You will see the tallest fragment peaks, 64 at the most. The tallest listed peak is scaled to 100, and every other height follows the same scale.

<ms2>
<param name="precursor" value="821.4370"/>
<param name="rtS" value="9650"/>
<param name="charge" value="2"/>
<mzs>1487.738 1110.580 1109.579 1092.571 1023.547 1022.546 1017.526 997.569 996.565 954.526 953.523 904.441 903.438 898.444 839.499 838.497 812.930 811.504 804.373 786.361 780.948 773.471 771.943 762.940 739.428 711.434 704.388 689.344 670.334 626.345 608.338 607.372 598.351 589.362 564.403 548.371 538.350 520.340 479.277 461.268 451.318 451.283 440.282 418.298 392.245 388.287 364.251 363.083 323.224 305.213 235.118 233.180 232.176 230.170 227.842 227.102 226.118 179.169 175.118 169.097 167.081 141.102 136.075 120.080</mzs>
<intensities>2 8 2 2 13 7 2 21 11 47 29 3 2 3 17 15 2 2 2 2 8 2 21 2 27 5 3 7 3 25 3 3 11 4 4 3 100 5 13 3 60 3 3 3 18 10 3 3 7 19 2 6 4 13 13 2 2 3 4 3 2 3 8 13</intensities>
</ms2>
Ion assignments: 451.318: y(1) +K[+304.2071], 538.350: y(2) +S, 689.344: y(3) +C[+47.9847], 804.373: y(4) +D, 903.438: y(5) +V, 392.245: b(1) +[+304.2071]-S, 479.277: b(2) +S, 626.345: b(3) +F, 739.428: b(4) +L, 838.497: b(5) +V, 953.523: b(6) +D, 520.340: y(2)-H2O, 786.361: y(4)-H2O, 461.268: b(2)-H2O, 608.338: b(3)-H2O, 364.251: a(1), 451.283: a(2), 598.351: a(3), 711.434: a(4), 120.080: immonium F, 305.213: cleaved tag
Peptide: [+304.2071]-SSFLVDC[+47.9847]SK[+304.2071]
ID confidence: fairly high
Mass error: +1.1 ppm
Bonds covered: 8 of 8
Protein's organism: Homo sapiens
Order taken from the database: none

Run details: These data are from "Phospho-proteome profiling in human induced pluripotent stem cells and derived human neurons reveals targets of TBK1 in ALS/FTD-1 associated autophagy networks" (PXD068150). Sample source (organism): Homo sapiens. Conditions of this sample: method: TMTpro 18-plex, Orbitrap HCD MS2. The enzyme used for digestion was trypsin. Fragmentation technique: HCD.